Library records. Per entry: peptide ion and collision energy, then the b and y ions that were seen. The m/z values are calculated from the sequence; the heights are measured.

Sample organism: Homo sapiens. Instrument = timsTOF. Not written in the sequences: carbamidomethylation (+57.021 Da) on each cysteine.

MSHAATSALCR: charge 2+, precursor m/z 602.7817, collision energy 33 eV
356.139 = 415 b3; 427.176 = 1000 b4;
606.303 = 438 y5; 707.350 = 654 y6;
778.388 = 500 y7; 849.425 = 423 y8;
1030.444 = 300 b10

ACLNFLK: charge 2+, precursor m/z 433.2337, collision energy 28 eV
260.197 = 358 y2; 407.265 = 311 y3;
521.308 = 984 y4; 606.270 = 234 b5;
634.392 = 1000 y5; 794.423 = 790 y6

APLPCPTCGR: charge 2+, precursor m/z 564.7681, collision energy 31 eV
282.181 = 413 b3; 379.234 = 628 b4;
493.219 = 1000 y4; 539.265 = 314 b5;
590.271 = 827 y5; 636.317 = 413 b6;
750.302 = 620 y6; 847.355 = 917 y7;
960.439 = 719 y8